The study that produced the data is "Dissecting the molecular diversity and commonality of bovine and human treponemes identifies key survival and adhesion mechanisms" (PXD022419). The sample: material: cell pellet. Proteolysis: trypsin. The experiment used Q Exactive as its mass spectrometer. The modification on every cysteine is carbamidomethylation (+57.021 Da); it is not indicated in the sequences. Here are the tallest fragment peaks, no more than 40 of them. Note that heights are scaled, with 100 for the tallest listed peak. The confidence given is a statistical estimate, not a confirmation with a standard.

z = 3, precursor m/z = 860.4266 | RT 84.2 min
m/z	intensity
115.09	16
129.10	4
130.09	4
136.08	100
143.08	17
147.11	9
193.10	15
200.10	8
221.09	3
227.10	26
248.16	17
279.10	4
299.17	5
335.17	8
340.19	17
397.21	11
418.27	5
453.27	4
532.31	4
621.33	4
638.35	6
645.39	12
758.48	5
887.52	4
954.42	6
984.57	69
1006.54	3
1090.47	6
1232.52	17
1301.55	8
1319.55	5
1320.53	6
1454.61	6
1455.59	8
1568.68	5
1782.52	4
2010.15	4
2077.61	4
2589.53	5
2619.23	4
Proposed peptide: AAGYADQAAIYDSYLPEILNAVTK and a sodium ion in place of a proton (+21.982 Da), position not fixed by the fragments
Match probability: 0.90
Protein: ABC transporter substrate-binding protein (HMPREF9195_00521, A0AA87NSU5)
Ion assignments:
115.09	16	a2
129.10	4	y1-H2O
130.09	4	y1-NH3
136.08	100	immonium Y
143.08	17	b2
147.11	9	y1
193.10	15	int GY-CO
200.10	8	b3
221.09	3	int GY
227.10	26	int PE
248.16	17	y2
279.10	4	int YD
299.17	5	int LNA
335.17	8	?
340.19	17	int LPE
397.21	11	?
418.27	5	y4
453.27	4	int LPEI
532.31	4	y5
621.33	4	?
638.35	6	int PEILNA
645.39	12	y6
758.48	5	y7
887.52	4	y8
954.42	6	b10
984.57	69	y9
1006.54	3	?
1090.47	6	?
1232.52	17	b12
1301.55	8	b13-H2O
1319.55	5	b13
1320.53	6	?
1454.61	6	?
1455.59	8	?
1568.68	5	?
1782.52	4	?
2010.15	4	?
2077.61	4	?
2589.53	5	?
2619.23	4	?